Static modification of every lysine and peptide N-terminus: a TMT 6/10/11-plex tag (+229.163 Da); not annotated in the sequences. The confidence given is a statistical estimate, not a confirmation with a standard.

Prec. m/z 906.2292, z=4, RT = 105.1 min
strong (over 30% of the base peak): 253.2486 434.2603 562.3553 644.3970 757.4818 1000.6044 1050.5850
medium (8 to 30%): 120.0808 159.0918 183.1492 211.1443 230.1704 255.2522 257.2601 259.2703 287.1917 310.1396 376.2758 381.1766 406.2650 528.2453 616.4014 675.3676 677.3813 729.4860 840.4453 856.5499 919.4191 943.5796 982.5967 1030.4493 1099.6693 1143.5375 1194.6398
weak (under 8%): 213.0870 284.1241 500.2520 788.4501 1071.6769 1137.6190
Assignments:
m/z 120.0808: imm(F)
m/z 159.0918: imm(W)
m/z 183.1492: int. PL-CO
m/z 211.1443: int. PL
m/z 213.0870: int. PD
m/z 230.1704: cleaved tag
m/z 284.1241: int. PDA
m/z 287.1917: b1
m/z 310.1396: int. PPD
m/z 376.2758: y1
m/z 381.1766: int. PPDA
m/z 406.2650: a2
m/z 434.2603: b2
m/z 528.2453: int. PPDAF
m/z 562.3553: y2
m/z 616.4014: a4
m/z 644.3970: b4
m/z 677.3813: y3
m/z 729.4860: a5
m/z 757.4818: b5
m/z 840.4453: y4
m/z 856.5499: b6
m/z 943.5796: b7
m/z 982.5967: b8-H2O
m/z 1000.6044: b8
m/z 1050.5850: y6
m/z 1071.6769: a9
m/z 1099.6693: b9
m/z 1137.6190: y7
m/z 1194.6398: y8
Sequences that fit:
#1 GFPLLVSGVPPDAFSETGQLWGSPLYDWK (confidence 99%)
Formula: C167[13C]8H255N35[15N]2O46; Theoretical neutral mass: 3620.8961 Da; Precursor mass error: -2.3 ppm; Matched intensity: 83%; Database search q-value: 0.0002; Species: Pisum sativum

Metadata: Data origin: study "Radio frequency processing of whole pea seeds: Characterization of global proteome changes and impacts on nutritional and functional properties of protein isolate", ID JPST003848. Sample organism: Lathyrus oleraceus subsp. oleraceus. Conditions of this sample: material: seed protein isolate. The sample was digested using trypsin. Instrument of acquisition: Q Exactive.